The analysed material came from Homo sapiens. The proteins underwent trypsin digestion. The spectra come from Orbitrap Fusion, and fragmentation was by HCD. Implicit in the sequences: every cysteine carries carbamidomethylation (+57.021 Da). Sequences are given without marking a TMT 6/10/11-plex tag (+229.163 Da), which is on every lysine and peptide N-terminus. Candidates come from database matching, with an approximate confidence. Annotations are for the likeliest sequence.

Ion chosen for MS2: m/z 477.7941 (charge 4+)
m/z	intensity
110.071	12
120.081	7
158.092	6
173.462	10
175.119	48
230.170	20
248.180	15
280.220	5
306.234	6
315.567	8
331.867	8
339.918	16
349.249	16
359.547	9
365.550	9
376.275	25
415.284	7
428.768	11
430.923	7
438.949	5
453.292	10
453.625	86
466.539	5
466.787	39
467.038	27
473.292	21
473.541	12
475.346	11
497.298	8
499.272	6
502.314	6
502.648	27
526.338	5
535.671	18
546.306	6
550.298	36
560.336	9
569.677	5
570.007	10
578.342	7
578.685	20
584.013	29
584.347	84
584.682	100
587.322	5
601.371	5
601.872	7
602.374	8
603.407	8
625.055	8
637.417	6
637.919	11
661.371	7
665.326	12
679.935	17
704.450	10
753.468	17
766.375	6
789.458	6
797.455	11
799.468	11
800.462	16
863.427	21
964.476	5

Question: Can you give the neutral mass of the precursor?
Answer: Multiplying (m/z − 1.00728) by 4 gives a neutral mass of 1907.147 Da.

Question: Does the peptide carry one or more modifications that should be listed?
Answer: Negative.

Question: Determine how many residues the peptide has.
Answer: Number of residues: 10.

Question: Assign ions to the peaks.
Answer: 120.081 [imm. F]; 158.092 [y1-NH3]; 175.119 [y1]; 230.170 [whole tag]; 315.567 [b2+++]; 349.249 [b3+++]; 415.284 [b5+++]; 453.625 [b6+++]; 473.292 [precursor-H2O++++]; 473.541 [precursor-NH3++++]; 502.648 [b7+++]; 535.671 [b8+++]; 550.298 [y4]; 578.685 [b9+++]; 661.371 [y9++]; 665.326 [y5]; 679.935 [b6++]; 753.468 [b7++]; 766.375 [y6]; 863.427 [y7]; 964.476 [y8]

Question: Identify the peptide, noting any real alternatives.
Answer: KKTPTDFVER
Certainty: near certain
Not ruled out: -

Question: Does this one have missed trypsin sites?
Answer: 2 in total, after K1 and K2.

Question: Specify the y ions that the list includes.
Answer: y1, y4, y5, y6, y7, y8 and y9.

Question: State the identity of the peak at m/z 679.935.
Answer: m/z 679.935: b6++, the first 6 residues (KKTPTD), charge 2+.